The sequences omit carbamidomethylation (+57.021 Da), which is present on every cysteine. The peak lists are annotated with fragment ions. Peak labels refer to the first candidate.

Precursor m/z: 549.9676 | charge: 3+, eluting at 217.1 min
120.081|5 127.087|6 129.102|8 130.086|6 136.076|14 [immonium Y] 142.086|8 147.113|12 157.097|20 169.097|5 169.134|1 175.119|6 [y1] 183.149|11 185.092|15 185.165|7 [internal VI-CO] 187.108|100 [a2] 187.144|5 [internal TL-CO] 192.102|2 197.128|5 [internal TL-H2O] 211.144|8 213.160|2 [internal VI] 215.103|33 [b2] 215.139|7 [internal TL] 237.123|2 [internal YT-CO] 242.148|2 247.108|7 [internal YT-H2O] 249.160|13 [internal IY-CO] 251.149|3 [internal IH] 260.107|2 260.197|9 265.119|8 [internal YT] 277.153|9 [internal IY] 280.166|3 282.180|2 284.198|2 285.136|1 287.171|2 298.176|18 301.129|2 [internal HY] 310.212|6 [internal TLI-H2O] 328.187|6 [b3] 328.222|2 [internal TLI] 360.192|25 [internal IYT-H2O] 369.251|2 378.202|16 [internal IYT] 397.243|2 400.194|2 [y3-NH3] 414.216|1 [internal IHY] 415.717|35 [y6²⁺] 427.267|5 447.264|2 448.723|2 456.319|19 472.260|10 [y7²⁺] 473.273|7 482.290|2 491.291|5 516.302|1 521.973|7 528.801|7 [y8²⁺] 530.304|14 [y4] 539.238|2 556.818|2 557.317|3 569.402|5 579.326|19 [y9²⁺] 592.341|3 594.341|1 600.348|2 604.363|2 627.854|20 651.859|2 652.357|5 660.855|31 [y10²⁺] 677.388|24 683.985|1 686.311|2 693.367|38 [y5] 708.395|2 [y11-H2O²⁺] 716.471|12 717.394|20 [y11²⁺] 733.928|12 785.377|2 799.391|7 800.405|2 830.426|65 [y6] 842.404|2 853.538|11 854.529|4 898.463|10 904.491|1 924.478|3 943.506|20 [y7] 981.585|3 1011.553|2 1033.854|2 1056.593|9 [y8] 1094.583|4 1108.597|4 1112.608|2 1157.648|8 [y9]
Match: DVIYTLIHYINQR
Chance of being right: 0.99
Chemical formula: C76H118N20O21; Calculated monoisotopic mass: 1646.8780 Da; Explained intensity: 61%; Bonds covered: 9 of 12; Protein match: Serine-protein kinase ATM (ATM, Q13315); Location: 1467-1479

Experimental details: Material from Homo sapiens was analysed. The sample: material: peripheral blood mononuclear cell nuclear extract; treatment: none (nuclear proteome); extract: nuclear extract, FASP digest; method: label-free, SAX fractionation; fraction: SAX pH 4. The proteins had been digested by trypsin. The spectra were recorded with HCD fragmentation.